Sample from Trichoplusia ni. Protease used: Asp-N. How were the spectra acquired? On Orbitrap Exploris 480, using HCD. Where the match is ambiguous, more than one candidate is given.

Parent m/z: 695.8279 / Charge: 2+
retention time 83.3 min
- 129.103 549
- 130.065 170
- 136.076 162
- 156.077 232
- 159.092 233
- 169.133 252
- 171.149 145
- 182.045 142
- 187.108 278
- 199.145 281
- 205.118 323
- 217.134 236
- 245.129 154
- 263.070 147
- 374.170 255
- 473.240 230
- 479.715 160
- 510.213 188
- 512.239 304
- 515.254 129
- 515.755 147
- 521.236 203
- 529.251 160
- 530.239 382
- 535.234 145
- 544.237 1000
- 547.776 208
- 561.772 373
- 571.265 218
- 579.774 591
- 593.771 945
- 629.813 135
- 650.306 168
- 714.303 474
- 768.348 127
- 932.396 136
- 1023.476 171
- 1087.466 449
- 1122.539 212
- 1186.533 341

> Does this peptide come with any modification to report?
Yes, this peptide carries oxidation on M2.

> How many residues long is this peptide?
Residue count: 11.

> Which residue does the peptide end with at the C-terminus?
Serine, S.

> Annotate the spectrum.
y2 205.12, b2 263.07, b5 714.30, b7^2 479.72, b8 1087.47, b8^2 544.24, b9 1186.53, b9^2 593.77, y2-18 187.11, b4-18 510.21, b5-64 650.31, b8-18^2 535.23, b9-64 1122.54, internal VV-28 171.15, internal VV 199.15, internal PF-28 217.13, internal PF 245.13, internal PFE 374.17, internal PFEV 473.24, imm. W 159.09

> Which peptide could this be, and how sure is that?
DM(+15.99)KHWPFEVVS (99%)

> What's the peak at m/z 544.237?
m/z 544.237 is labelled b8^2, which refers to the first 8 residues (DMKHWPFE), charge 2+.

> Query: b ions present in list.
b2, b5, b7, b8 and b9.